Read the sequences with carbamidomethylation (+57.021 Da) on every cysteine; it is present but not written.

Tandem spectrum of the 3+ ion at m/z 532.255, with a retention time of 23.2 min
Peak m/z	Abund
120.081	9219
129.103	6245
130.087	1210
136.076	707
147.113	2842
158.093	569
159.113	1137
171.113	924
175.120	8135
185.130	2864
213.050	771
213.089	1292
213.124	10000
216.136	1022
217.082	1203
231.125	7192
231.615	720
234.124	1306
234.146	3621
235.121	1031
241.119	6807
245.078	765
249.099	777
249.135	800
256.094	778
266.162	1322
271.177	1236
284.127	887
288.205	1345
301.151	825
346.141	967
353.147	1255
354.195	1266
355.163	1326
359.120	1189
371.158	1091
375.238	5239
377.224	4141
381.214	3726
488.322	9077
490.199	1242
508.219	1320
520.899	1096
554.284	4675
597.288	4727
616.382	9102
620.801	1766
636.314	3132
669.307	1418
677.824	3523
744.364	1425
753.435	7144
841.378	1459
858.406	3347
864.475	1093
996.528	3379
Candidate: (+26.02)-VDNDENEHQLSLR, probability 0.90
PTMs: an acetaldehyde adduct on the N-terminus
Cleavages seen: 9 of 12
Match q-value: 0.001
From protein: Nucleophosmin (NPM1, P06748)
Residues: 33-45
Organism: Homo sapiens
Ion assignments: y1-17 at 158.093, y1 at 175.120, a2 at 213.124, internal DE-28 at 217.082, b2 at 241.119, internal DE at 245.078, y2-17 at 271.177, y2 at 288.205, b3 at 355.163, internal NDE at 359.120, y3 at 375.238, y6(2+) at 377.224, y4 at 488.322, b8(2+) at 490.199, y9-18(2+) at 554.284, y5 at 616.382, y10(2+) at 620.801, y11-17(2+) at 669.307, y11(2+) at 677.824, y6 at 753.435, y7-18 at 864.475, y8 at 996.528

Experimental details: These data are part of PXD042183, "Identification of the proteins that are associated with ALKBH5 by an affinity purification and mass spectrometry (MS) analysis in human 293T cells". Material from Homo sapiens was analysed. Recorded for this sample: strain: HEK293T; material: nuclear extract; genotype: overexpression of HA-tagged ALKBH5; treatment: anti-HA affinity purification (bait HA-ALKBH5); medium: DMEM with 10% fetal bovine serum; extract: anti-HA immunoprecipitate, in-gel. enzyme=trypsin. Peptides were fragmented with HCD and the spectra were recorded on Q Exactive.